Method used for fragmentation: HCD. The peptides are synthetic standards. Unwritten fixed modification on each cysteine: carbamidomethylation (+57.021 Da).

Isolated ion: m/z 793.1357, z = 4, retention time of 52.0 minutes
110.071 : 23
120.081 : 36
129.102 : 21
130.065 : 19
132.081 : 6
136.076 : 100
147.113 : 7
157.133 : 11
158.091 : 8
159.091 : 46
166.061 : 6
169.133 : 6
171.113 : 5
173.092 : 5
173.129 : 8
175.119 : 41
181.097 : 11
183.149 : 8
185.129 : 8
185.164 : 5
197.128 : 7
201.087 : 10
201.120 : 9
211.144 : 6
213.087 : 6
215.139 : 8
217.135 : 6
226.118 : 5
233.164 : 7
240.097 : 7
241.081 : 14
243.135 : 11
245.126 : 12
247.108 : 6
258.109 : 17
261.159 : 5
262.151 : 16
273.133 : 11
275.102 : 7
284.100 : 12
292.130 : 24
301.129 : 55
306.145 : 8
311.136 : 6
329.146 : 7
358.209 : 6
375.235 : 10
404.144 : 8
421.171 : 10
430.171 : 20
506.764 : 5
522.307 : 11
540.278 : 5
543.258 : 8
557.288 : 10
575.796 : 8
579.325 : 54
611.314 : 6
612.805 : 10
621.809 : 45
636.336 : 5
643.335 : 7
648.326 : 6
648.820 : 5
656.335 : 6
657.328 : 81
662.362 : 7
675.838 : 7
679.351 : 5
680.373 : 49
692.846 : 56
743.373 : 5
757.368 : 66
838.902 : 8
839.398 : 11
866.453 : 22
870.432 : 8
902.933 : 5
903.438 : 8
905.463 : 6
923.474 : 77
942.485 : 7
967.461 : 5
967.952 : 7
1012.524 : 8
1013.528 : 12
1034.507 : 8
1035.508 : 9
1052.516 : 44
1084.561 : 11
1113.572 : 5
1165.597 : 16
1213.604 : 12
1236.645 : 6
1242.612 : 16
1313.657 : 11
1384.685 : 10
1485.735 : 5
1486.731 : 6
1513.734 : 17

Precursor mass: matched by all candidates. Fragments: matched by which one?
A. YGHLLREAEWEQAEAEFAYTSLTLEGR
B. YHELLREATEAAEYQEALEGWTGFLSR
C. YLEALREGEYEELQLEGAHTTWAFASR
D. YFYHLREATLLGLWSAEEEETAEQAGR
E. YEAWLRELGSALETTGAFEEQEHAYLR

B, sequence YHELLREATEAAEYQEALEGWTGFLSR. Count the b and y ions that match: 4 for A, 29 for B, 3 for C, 2 for D and 2 for E.

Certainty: 0.99
Peak assignments:
- 110.07: imm H
- 120.08: imm F
- 136.08: imm Y
- 157.13: internal AL-CO
- 158.09: y1-NH3
- 159.09: imm W
- 173.09: internal AT
- 175.12: y1
- 185.13: internal AL
- 201.09: internal EA
- 215.14: internal EL-CO
- 233.16: internal FL-CO
- 240.10: internal QE-H2O
- 243.14: internal EL
- 245.13: y2-NH3
- 258.11: internal QE
- 261.16: internal FL
- 262.15: y2
- 273.13: a2
- 292.13: internal YQ
- 301.13: b2
- 306.15: internal TGF
- 311.14: internal QEA-H2O
- 329.15: internal QEA
- 358.21: y3-NH3
- 375.24: y3
- 421.17: internal EYQ
- 430.17: b3
- 506.76: b8²⁺
- 522.31: y4
- 543.26: b4
- 557.29: b9²⁺
- 579.33: y5
- 612.81: b10-H2O²⁺
- 621.81: b10²⁺
- 648.33: b11-H2O²⁺
- 648.82: b11-NH3²⁺
- 656.34: b5
- 657.33: b11²⁺
- 662.36: y6-H2O
- 680.37: y6
- 692.85: b12²⁺
- 757.37: b13²⁺
- 838.90: b14²⁺
- 839.40: b14²⁺ M+1
- 866.45: y7
- 902.93: b15²⁺
- 903.44: b15²⁺ M+1
- 905.46: y8-H2O
- 923.47: y8
- 1012.52: b8
- 1034.51: y9-H2O
- 1035.51: y9-H2O M+1
- 1052.52: y9
- 1113.57: b9
- 1165.60: y10
- 1236.65: y11
- 1242.61: b10
- 1313.66: b11
- 1384.69: b12
- 1485.74: a13
- 1486.73: a13 M+1
- 1513.73: b13